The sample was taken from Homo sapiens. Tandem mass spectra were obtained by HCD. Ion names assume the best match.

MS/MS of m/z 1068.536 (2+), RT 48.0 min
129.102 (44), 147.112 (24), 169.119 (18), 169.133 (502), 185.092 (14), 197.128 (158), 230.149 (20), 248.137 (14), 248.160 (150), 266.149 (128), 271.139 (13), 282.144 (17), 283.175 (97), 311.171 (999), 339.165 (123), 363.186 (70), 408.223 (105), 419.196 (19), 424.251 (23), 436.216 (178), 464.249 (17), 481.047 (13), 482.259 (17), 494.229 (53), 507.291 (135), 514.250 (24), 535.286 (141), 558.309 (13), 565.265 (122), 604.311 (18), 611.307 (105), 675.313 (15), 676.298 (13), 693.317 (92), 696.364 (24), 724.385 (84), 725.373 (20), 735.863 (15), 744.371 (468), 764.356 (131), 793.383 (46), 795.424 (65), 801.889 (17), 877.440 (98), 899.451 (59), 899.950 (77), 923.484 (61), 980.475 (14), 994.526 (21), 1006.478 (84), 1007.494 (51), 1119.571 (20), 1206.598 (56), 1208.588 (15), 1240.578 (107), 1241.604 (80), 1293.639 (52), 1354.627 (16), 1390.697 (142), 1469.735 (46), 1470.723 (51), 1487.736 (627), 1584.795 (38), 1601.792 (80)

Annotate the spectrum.
311.17 (a3) | 1487.74 (y14) | 169.13 (PV-CO internal) | 744.37 (y14^2) | 436.22 (b4) | 197.13 (PV internal) | 248.16 (y2) | 1390.70 (y13) | 535.29 (b5) | 507.29 (a5) | 764.36 (y7) | 339.17 (b3) | 565.27 (y5) | 408.22 (a4) | 877.44 (y8) | 693.32 (y6) | 1006.48 (y9) | 1241.60 (b12-H2O) | 1601.79 (y15) | 899.95 (y17^2 iso1) | 363.19 (y3) | 899.45 (y17^2) | 1206.60 (y11) | 494.23 (y4) | 1293.64 (y12) | 1470.72 (y14-NH3) | 1469.74 (y14-H2O) | 129.10 (y1-H2O) | 514.25 (PSSLE internal) | 147.11 (y1) | 424.25 (NLPV internal) | 1119.57 (y10) | 230.15 (y2-H2O) | 419.20 (b4-NH3) | 282.14 (PPS internal) | 482.26 (PPSSL internal) | 675.31 (y6-H2O) | 735.86 (y14-NH3^2) | 185.09 (PS internal) | 271.14 (AQA internal) | 676.30 (y6-NH3)

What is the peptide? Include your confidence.
- [Gln->pyro-Glu]-QNLPVNPPSSLEIAQAMDTK: 99%

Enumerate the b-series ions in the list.
b3, b4 and b5.

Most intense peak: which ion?
The signal at m/z 311.171 corresponds to a3, namely the first 3 residues (QNL), charge 1+, minus CO.

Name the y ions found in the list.
y1, y2, y3, y4, y5, y6, y7, y8, y9, y10, y11, y12, y13, y14, y15 and y17.